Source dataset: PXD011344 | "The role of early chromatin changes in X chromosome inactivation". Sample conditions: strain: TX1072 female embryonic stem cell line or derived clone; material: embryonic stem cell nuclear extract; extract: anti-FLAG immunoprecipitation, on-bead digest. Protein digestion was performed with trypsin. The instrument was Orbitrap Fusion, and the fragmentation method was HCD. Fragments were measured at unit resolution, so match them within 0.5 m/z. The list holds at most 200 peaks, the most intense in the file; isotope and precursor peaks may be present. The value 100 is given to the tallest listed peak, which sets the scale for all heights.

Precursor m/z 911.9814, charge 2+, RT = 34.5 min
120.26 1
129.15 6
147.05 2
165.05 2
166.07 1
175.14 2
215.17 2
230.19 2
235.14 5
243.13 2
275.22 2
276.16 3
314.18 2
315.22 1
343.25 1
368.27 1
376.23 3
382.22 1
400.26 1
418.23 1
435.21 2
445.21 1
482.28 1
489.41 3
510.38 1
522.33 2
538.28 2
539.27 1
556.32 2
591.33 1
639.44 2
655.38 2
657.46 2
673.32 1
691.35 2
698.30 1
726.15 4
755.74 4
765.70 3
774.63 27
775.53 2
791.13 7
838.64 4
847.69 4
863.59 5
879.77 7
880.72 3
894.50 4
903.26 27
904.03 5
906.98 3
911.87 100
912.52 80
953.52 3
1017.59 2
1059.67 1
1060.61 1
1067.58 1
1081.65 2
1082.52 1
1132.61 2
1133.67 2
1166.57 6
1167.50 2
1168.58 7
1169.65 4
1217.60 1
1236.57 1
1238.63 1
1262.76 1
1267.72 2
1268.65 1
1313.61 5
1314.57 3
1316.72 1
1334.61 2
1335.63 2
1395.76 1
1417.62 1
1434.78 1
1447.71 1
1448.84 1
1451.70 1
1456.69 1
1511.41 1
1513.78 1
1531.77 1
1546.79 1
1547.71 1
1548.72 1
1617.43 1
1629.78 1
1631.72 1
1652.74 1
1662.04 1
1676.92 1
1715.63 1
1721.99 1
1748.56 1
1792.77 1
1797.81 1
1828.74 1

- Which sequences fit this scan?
  ELANQVSKDFSDITKK - 99%

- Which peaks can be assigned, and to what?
  120.26: imm F, 129.15: y1-H2O, 147.05: y1, 215.17: a2, 243.13: b2, 275.22: y2, 314.18: b3, 376.23: y3, 400.26: a4, 489.41: y4, 538.28: b5-H2O, 556.32: b5, 655.38: b6, 673.32: y6-H2O, 691.35: y6, 755.74: y13²⁺, 774.63: b14²⁺, 791.13: y14²⁺, 838.64: y7, 847.69: y15²⁺, 903.26: prec-H2O²⁺, 953.52: y8, 1081.65: y9, 1082.52: y9+i, 1132.61: b10, 1168.58: y10, 1169.65: y10+i, 1267.72: y11, 1268.65: y11+i, 1316.72: b12-H2O, 1334.61: b12, 1335.63: b12+i, 1395.76: y12, 1447.71: b13, 1448.84: b13+i, 1531.77: b14-NH3

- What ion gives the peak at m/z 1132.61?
  The signal at m/z 1132.61 is annotated b10: the first 10 residues (ELANQVSKDF), charge 1+.